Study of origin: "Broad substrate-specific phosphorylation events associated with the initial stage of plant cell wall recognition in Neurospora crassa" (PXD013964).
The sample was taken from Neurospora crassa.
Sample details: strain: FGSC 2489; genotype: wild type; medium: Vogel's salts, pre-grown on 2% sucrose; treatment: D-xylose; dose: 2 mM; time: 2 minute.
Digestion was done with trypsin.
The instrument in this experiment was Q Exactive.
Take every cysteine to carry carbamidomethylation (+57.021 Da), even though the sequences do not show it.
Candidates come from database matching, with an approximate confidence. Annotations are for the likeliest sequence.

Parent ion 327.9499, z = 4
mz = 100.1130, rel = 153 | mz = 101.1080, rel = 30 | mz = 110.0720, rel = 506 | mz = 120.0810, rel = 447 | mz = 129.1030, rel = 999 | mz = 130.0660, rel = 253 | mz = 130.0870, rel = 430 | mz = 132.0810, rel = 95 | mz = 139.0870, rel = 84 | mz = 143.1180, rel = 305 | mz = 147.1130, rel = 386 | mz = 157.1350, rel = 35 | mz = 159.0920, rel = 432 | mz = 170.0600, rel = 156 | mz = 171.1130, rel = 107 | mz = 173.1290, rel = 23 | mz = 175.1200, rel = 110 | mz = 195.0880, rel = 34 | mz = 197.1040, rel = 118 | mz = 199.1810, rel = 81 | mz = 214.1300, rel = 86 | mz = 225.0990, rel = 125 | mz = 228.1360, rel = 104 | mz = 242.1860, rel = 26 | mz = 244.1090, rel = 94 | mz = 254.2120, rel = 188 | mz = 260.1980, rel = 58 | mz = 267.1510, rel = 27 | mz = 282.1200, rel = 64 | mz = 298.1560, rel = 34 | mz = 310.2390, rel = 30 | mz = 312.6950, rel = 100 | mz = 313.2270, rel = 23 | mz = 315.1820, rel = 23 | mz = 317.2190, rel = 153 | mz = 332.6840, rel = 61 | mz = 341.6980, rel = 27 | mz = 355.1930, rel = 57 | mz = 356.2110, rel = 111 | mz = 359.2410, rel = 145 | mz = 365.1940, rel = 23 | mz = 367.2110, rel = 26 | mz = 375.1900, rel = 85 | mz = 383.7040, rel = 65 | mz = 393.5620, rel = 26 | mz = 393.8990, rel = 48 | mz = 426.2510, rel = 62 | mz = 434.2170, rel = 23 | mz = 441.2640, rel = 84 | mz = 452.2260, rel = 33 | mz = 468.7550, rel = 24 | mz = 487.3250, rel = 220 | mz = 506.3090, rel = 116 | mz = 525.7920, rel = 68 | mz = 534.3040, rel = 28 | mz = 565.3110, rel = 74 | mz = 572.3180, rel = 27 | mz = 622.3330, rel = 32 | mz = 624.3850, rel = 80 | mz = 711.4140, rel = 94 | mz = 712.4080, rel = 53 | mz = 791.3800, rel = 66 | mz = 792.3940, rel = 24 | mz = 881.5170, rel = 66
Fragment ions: {"y1-H2O": 129.1030, "imm. H": 110.0720, "imm. W": 159.0920, "y1-NH3": 130.0870, "y1": 147.1130, "y5": 487.3250, "y3": 317.2190, "y7++": 356.2110, "internal-GIG": 228.1360, "y6++": 312.6950, "y7": 711.4140, "y9++": 441.2640, "y6": 624.3850, "y10-NH3++": 525.7920, "y9": 881.5170, "internal-SHG": 282.1200, "y2": 260.1980, "imm. K": 101.1080, "y10++": 534.3040, "b2": 242.1860, "internal-HGIG": 365.1940}
Shortlist:
  IKWGLSHGIGLK - secure
Modifications: none; Formula: C62H101N17O14; Calculated mass: 1307.7714 Da; Share of listed intensity explained: 52%; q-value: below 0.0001